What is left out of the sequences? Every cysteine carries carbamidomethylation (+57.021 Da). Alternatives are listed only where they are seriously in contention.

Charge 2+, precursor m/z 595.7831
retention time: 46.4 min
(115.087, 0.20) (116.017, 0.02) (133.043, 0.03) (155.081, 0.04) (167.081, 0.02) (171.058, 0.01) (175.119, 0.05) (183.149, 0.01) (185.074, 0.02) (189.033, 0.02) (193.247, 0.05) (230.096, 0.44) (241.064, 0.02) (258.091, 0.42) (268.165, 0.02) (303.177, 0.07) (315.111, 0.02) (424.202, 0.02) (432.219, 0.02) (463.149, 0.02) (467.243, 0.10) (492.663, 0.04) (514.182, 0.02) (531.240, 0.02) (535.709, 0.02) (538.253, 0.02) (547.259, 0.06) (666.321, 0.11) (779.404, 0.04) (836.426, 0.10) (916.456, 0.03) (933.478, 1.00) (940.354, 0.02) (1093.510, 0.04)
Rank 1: PCPGLAYEQR [0.99]
Chemical formula: C51H79N15O16S | Intensity explained: 83% | Bonds covered: 8 of 9 | Order not shown by the fragments: A6-Y7
Fragment assignments: 933.478 y8 | 230.096 a2 | 258.091 b2 | 666.321 y5 | 467.243 y8(2+) | 836.426 y7 | 303.177 y2 | 547.259 y9(2+) | 175.119 y1 | 1093.510 y9 | 779.404 y6 | 155.081 internal PG | 916.456 y8-NH3 | 133.043 imm. C(cam) | 538.253 y9-H2O(2+) | 268.165 internal PGL | 315.111 internal CPG | 432.219 y3

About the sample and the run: Sampled organism(s): Homo sapiens. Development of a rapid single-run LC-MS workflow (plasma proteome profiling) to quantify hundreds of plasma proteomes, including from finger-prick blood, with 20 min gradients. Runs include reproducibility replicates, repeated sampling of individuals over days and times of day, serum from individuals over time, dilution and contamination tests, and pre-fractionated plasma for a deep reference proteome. Sample conditions: extract: depleted plasma, basic reversed-phase peptide fraction; fraction: 4. Digest: trypsin. Fragmentation: HCD.